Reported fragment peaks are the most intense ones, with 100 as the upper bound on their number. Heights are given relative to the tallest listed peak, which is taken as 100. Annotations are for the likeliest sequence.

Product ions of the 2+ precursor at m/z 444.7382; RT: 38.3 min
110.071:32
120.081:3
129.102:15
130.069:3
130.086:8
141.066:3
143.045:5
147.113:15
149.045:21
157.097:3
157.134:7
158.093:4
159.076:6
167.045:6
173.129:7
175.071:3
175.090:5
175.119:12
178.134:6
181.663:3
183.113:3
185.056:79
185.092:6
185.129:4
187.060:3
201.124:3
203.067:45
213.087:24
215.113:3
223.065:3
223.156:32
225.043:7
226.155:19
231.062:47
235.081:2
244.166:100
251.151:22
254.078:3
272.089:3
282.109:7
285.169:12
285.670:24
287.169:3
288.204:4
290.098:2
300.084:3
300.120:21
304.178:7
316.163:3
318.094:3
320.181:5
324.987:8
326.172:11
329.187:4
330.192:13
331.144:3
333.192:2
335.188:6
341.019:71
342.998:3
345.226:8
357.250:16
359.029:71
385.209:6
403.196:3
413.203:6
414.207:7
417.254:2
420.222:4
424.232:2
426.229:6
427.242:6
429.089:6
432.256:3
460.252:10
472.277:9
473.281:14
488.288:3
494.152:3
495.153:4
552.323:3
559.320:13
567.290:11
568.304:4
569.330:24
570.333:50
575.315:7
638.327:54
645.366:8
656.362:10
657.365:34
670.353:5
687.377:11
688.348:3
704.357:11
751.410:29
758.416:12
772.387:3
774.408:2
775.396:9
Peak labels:
- 175.119: y1 +R
- 333.192: y3 +TG
- 420.222: y4 +S
- 567.290: y5 +F
- 638.327: y6 +A
- 751.410: y7 +L
- 251.151: b2 +HL
- 158.093: y1-NH3
- 215.113: y2-NH3
- 316.163: y3-NH3
- 403.196: y4-NH3
- 304.178: b3-H2O
- 223.156: a2
- 110.071: immonium H
- 120.081: immonium F
Candidates:
  HLAFSTGR: 0.99
Chemical formula: C39H61N13O11 | Precursor error: +0.6 ppm | Explained intensity: 17% | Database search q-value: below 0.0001 | Species: Mycobacterium tuberculosis | Observed mass: 887.462 Da
Probably mixed in: DDSPDLPK (2+, m/z 443.71): y1 147.113, b2 231.062, y2 244.166, b3 318.094, y3 357.250, y4 472.277, y5 569.330, y6 656.362

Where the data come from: Source organism: Mycobacterium tuberculosis H37Rv. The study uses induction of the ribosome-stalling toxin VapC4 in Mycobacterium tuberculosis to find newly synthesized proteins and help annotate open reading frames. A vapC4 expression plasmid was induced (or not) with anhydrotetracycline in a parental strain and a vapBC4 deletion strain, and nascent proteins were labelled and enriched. Proteins were subjected to digestion with trypsin. Acquisition instrument: Orbitrap Eclipse.